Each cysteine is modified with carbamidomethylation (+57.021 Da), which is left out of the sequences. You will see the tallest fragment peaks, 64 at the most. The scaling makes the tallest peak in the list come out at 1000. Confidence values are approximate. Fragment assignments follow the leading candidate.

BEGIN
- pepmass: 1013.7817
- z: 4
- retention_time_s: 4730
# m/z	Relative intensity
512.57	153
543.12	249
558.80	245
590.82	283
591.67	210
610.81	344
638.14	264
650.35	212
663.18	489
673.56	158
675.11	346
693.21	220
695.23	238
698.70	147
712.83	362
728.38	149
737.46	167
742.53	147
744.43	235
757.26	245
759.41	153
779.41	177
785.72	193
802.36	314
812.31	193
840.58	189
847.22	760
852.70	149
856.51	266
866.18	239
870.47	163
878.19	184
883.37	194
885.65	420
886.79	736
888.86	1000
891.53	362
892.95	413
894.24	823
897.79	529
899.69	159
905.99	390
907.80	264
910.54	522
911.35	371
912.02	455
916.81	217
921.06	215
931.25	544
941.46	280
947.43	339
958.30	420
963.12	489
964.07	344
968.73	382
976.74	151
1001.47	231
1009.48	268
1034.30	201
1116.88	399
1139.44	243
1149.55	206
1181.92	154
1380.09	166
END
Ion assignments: -
Best candidate: none found
Precursor neutral mass: 4051.098 Da

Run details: The sample was prepared from Homo sapiens. Conditions of this sample: strain: HEK293T; material: cells; treatment: biotin; extract: streptavidin pull-down of biotinylated proteins. Digestion: trypsin. Recorded with HCD fragmentation (instrument: Orbitrap Fusion). Fragment masses are of low resolution, good to about 0.5 m/z.